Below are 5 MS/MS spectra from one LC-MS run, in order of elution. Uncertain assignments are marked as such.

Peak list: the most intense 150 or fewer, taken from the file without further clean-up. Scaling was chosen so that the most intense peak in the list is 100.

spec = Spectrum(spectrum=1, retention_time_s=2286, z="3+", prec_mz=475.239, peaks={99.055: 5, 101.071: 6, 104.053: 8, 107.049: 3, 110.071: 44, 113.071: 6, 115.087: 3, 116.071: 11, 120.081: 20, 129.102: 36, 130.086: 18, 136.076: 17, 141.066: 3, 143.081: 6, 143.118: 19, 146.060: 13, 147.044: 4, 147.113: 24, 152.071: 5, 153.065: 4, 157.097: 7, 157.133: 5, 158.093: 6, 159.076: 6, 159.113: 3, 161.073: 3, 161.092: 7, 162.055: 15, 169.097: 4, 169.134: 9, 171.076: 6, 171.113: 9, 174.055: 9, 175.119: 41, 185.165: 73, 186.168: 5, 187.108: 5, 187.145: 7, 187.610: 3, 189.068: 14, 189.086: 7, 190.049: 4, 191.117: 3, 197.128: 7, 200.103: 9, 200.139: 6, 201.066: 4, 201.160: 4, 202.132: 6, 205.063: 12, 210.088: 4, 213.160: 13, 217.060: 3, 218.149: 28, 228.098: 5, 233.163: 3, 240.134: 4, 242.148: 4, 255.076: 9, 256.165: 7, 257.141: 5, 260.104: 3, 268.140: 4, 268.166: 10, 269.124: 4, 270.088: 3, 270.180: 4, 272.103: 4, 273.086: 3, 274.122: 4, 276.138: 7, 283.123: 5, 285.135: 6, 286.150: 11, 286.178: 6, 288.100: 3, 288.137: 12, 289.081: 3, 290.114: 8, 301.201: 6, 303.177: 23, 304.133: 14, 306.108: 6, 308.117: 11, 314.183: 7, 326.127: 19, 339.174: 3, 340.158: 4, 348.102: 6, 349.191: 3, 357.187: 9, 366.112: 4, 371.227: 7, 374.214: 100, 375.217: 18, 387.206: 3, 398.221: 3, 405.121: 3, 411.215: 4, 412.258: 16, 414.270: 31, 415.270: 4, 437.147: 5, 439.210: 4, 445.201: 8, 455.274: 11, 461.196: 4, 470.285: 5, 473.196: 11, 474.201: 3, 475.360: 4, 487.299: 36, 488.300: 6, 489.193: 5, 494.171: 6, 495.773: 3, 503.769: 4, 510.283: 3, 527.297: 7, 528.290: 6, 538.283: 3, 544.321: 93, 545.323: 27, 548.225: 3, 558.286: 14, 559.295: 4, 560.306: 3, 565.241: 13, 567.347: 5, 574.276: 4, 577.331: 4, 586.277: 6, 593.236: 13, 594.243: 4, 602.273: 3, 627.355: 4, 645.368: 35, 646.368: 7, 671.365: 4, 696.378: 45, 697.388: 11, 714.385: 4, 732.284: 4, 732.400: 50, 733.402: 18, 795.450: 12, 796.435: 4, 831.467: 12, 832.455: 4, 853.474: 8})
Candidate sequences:
1) AW[Dioxidation]M[Oxidation]GVVSTGLAQR: 0.90
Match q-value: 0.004; Protein: Acyl-CoA dehydrogenase, C-terminal domain protein (HMP0721_1528, E6MHP3); Residues: 243-255
Peak labels: y(3) (374.214), y(5) (544.321), y(7) (732.400), y(1) (175.119), y(4) (487.299), y(6) (645.368), y(5) isotope (545.323), y(2) (303.177), y(3) isotope (375.217), y(7) isotope (733.402), internal-M[Oxidation]GV (304.133), b(5) (593.236), a(5) (565.241), y(8) (831.467), y(2)-NH3 (286.150), internal-VVS-H2O (268.166), y(3)-NH3 (357.187), b(2) (290.114), M immonium (104.053), y(6) isotope (646.368), y(6)-H2O^2+ (314.183), y(5)-NH3 (527.297), internal-GVV (256.165), y(1)-NH3 (158.093), y(4) isotope (488.300), Q immonium (101.071), internal-VVS (286.178), b(4) (494.171), b(3) (437.147), internal-GLA (242.148), y(7)-H2O (714.385), b(2)-H2O (272.103), y(6)-H2O (627.355), b(5) isotope (594.243)

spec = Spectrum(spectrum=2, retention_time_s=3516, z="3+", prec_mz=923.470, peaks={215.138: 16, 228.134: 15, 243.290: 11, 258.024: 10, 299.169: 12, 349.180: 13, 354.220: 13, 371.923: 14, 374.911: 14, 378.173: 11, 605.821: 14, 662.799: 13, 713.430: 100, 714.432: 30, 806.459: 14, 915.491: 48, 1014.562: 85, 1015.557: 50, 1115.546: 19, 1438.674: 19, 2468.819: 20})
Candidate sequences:
1) GTWSN[Deamidated]GTHVAQTTLANIVSDPTLLNR with an M+1 precursor: 0.50
2) GTWSNGTHVAQTTLAN[Deamidated]IVSDPTLLNR with an M+1 precursor: 0.05
3) another sequence or form: 0.45
Peak labels under the best match: y(6) (713.430), y(9) (1014.562), y(9) isotope (1015.557), y(8) (915.491), y(6) isotope (714.432), b(14)-NH3 (1438.674), internal-TL (215.138), internal-NI (228.134), b(13)-H2O^2+ (662.799), internal-VAQ (299.169)

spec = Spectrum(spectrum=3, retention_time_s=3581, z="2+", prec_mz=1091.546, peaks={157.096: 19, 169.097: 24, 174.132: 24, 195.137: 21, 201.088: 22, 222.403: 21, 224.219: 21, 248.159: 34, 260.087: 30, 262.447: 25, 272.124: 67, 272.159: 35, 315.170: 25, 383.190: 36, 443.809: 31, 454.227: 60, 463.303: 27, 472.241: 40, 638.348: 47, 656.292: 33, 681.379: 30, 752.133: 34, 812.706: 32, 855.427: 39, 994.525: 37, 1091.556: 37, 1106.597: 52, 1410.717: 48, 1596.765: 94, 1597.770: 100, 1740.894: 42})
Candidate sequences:
1) SIAEALADAEDAAWKGVAYTK with an M+2 precursor: 0.60
2) another sequence or form: 0.40
Peak labels: internal-AEA (272.124), b(5)-H2O (454.227), y(6) (638.348), b(5) (472.241), b(4)-H2O (383.190), b(3) (272.159), y(2) (248.159)

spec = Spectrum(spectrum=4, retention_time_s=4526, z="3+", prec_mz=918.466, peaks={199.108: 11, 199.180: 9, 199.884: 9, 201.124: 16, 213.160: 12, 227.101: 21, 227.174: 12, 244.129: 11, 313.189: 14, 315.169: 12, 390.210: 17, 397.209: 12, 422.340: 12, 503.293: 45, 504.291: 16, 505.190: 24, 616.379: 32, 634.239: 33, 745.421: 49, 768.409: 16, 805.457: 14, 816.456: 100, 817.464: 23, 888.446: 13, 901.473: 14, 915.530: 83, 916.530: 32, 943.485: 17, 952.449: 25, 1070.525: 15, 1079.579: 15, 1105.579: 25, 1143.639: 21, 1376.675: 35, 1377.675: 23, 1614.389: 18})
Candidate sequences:
1) LVTITNFMNAPEYDEVVAEIIQSR with an M+1 precursor: 0.80
2) another sequence or form: 0.20
Peak labels: y(7) (816.456), y(8) (915.530), y(6) (745.421), y(4) (503.293), internal-PEYDE (634.239), y(8) isotope (916.530), y(5) (616.379), b(10) (1105.579), internal-PEYD (505.190), y(7) isotope (817.464), y(10) (1143.639), internal-PE (227.101), y(3) (390.210), y(4) isotope (504.291), internal-VT (201.124), b(2) (213.160), internal-II (227.174), internal-PE-CO (199.108), internal-II-CO (199.180)

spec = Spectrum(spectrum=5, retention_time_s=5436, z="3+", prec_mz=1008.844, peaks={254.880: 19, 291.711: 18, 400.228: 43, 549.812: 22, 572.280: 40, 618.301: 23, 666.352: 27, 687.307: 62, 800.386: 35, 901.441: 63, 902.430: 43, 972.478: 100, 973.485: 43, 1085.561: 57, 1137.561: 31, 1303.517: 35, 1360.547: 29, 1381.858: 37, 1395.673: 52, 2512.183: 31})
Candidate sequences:
1) ADLKQVEQFLNDAGVYFLATLDGDQPR with an M+1 precursor: 0.85
2) another sequence or form: 0.15
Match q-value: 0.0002; Protein: Pyridoxamine 5'-phosphate oxidase family protein (HMP0721_2399, E6MK63); Residues: 2-28
Peak labels: y(9) (972.478), y(8) (901.441), y(6) (687.307), y(10) (1085.561), y(9) isotope (973.485), y(3) (400.228), y(5) (572.280), y(7) (800.386)

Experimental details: The study's record names Anaerostipes caccae and Pseudoramibacter alactolyticus. Recorded for this sample: material: cells; time: mid-exponential phase. Enzymatic digestion was performed using trypsin. The instrument in this experiment was Q Exactive; ions were fragmented by HCD.